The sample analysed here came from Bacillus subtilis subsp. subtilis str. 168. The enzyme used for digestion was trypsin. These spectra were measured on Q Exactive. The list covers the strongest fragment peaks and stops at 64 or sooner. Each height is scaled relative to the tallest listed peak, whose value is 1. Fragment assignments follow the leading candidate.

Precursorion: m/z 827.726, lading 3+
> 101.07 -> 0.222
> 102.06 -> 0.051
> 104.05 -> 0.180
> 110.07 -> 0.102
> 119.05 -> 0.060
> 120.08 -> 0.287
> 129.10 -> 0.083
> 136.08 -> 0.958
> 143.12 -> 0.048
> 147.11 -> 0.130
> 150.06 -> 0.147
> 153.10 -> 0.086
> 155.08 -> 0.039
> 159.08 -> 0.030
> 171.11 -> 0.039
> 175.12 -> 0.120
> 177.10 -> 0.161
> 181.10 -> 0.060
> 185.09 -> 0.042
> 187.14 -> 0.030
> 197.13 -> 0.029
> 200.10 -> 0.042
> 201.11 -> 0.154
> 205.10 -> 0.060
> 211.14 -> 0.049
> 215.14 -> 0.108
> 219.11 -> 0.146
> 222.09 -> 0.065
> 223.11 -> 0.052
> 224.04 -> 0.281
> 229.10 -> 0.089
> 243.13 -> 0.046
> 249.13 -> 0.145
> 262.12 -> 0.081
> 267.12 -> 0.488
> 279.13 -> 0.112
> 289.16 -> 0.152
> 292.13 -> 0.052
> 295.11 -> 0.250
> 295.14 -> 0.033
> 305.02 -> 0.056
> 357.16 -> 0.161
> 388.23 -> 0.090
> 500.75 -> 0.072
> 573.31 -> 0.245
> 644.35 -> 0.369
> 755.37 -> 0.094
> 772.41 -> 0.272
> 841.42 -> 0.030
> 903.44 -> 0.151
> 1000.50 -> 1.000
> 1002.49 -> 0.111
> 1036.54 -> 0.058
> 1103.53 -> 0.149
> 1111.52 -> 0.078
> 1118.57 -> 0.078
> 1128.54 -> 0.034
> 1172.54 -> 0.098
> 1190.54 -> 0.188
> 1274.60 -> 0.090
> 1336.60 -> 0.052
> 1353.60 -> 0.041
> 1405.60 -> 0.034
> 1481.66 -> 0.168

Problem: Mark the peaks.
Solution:
y1+ +R: 175.12
y3+ +GG: 289.16
y4+ +V: 388.23
y6+ +GQ: 573.31
y7+ +A: 644.35
y8+ +Q: 772.41
y9+ +M: 903.44
y10+ +P: 1000.50
y10++: 500.75
y11+ +Q: 1128.54
b2+ +GF: 205.10
b3+ +G: 262.12
b8+: 841.42
b10+ +FD: 1103.53
b11+ +S: 1190.54
b12+ +Y: 1353.60
b13+ +Q: 1481.66
y8-NH3+: 755.37
y11-NH3+: 1111.52
y12-NH3+: 1274.60
b11-H2O+: 1172.54
b12-NH3+: 1336.60
a2+: 177.10
int. GI-CO: 143.12
int. GI: 171.11
int. QA: 200.10
int. PM-CO: 201.11
int. PM: 229.10
int. YQ: 292.13
int. QPM: 357.16
imm. Q: 101.07
imm. M: 104.05
imm. H: 110.07
imm. F: 120.08
imm. Y: 136.08

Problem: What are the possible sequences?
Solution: GFGILN[Deamidated]HTFDSYQPMQAGQVGGR
Estimated confidence: 90%

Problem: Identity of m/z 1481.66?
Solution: The peak at m/z 1481.66 belongs to b13+, i.e. the first 13 residues (GFGILNHTFDSYQ), charge 1+.

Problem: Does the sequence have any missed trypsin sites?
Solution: None present.

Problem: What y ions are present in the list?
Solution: y1, y3, y4, y6, y7, y8, y9, y10 and y11.

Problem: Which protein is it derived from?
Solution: Large ribosomal subunit assembly factor BipA (bipA, O07631), residues 463 to 485.